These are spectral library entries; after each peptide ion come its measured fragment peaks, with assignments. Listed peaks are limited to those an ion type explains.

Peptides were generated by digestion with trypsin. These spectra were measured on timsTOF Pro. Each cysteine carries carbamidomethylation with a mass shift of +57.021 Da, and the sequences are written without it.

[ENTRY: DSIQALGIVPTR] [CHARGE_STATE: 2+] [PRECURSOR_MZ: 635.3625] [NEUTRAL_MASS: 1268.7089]
316.156 / 6 <b3>
356.189 / 9 <y3-NH3>
373.218 / 19 <y3>
444.207 / 12 <b4>
472.284 / 9 <y4>
497.243 / 5 <b5-H2O>
498.219 / 6 <b5-NH3>
585.370 / 7 <y5>
610.316 / 9 <b6-H2O>
642.394 / 93 <y6>
755.472 / 86 <y7>
826.514 / 100 <y8>
936.556 / 26 <y9-H2O>
954.569 / 57 <y9>
Chance of being right: 99%

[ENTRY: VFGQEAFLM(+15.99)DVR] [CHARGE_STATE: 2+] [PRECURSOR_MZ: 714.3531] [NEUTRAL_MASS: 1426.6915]
219.147 / 9 <a2>
247.143 / 10 <b2>
274.185 / 13 <y2>
304.163 / 3 <b3>
315.127 / 6 <int GQE>
333.155 / 13 <int FGQ>
386.166 / 6 <int GQEA>
389.213 / 10 <y3>
432.224 / 9 <b4>
462.198 / 7 <int FGQE>
533.269 / 5 <a5>
536.246 / 24 <y4>
543.252 / 5 <b5-H2O>
553.766 / 9 <y9-H2O++>
561.264 / 8 <b5>
562.776 / 5 <y9++>
563.277 / 5 <y9++ isotope>
585.334 / 16 <y5-CH4SO>
591.279 / 4 <y10++>
615.275 / 6 <b6-NH3>
631.324 / 3 <y5-H2O>
649.331 / 62 <y5>
656.306 / 6 <y11-NH3++>
732.402 / 14 <y6-CH4SO>
779.373 / 6 <b7>
796.400 / 88 <y6>
803.437 / 37 <y7-CH4SO>
867.435 / 100 <y7>
932.482 / 29 <y8-CH4SO>
978.471 / 10 <y8-H2O>
996.478 / 89 <y8>
1117.561 / 49 <y10-CH4SO>
1124.537 / 15 <y9>
1164.535 / 26 <y10-NH3>
1181.559 / 83 <y10>
1311.606 / 15 <y11-NH3>
1328.623 / 28 <y11>
1427.691 / 24 <prec>
Chance of being right: 99%

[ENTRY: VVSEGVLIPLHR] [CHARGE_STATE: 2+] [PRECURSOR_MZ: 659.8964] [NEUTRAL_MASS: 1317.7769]
270.182 / 2 <int GVL>
274.103 / 9 <int SEG>
286.173 / 5 <b3>
295.148 / 3 <y2-NH3>
373.171 / 15 <int VSEG>
397.207 / 3 <b4-H2O>
399.222 / 3 <int EGVL>
425.258 / 2 <y3>
444.243 / 5 <a5>
454.228 / 8 <b5-H2O>
472.237 / 7 <b5>
505.287 / 18 <y4-NH3>
517.311 / 4 <y9++>
522.313 / 100 <y4>
553.294 / 2 <b6-H2O>
560.826 / 4 <y10++>
571.309 / 5 <b6>
610.365 / 4 <y11++>
635.397 / 49 <y5>
666.377 / 4 <b7-H2O>
684.392 / 4 <b7>
748.482 / 86 <y6>
779.460 / 2 <b8-H2O>
847.551 / 17 <y7>
904.572 / 66 <y8>
1033.612 / 13 <y9>
1120.645 / 72 <y10>
1219.712 / 3 <y11>
Chance of being right: 99%

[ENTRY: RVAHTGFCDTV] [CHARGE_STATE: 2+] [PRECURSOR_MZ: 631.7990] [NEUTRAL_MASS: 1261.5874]
274.156 / 3 <b5-H2O++>
299.218 / 7 <a3>
311.672 / 7 <b6++>
327.211 / 7 <b3>
359.100 / 5 <int CDT-H2O>
376.701 / 4 <b7-NH3++>
377.111 / 7 <int CDT>
436.274 / 7 <a4>
464.271 / 38 <b4>
513.729 / 11 <b9-H2O++>
537.319 / 13 <a5>
565.317 / 16 <b5>
604.323 / 13 <b6-H2O>
622.342 / 35 <b6>
741.411 / 61 <a7>
769.409 / 60 <b7>
901.443 / 35 <a8>
911.417 / 8 <b8-H2O>
929.442 / 35 <b8>
936.377 / 7 <y8>
1026.452 / 20 <b9-H2O>
1044.463 / 100 <b9>
1127.501 / 39 <b10-H2O>
1145.509 / 24 <b10>
Chance of being right: 99%